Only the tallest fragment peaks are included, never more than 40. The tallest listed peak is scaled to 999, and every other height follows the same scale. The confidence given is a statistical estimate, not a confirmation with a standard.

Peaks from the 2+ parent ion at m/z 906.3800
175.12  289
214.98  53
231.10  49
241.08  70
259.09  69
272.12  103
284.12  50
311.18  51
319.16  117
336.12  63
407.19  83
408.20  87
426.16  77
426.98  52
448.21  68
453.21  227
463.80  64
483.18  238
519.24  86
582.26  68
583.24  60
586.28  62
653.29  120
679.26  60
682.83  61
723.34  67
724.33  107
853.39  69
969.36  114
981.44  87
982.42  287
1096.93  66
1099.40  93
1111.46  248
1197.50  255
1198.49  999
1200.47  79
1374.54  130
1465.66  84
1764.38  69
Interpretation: EEAGGGISEEEAAQ[Deamidated]YDR, very strong
Mods: deamidation on Q14
Chemical formula: C73H110N20O34
Calculated monoisotopic mass: 1810.7493 Da
Mass error: -2.1 ppm
Share of listed intensity explained: 58%
Bond coverage: 9 of 16
Source protein: SUMO-activating enzyme subunit 1 (SAE1, Q9UBE0)
Position in protein: 5-21
Stretches of unproven order: A3-I7, Y15-D16
Explained peaks:
175.12 → y(1)
231.10 → a(2)
241.08 → b(2)-H2O
259.09 → b(2)
272.12 → int EAA
426.16 → b(5)-H2O
453.21 → y(3)
483.18 → b(6)-H2O
582.26 → y(4)
653.29 → y(5)
724.33 → y(6)
982.42 → y(8)
1111.46 → y(9)
1198.49 → y(10)

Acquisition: The analysed material came from Homo sapiens. Sample conditions: strain: U2OS; material: whole cell lysate; method: SILAC (light vs heavy arginine), Q Exactive Top10 DDA. Proteins were digested with trypsin. Ions fragmented via HCD.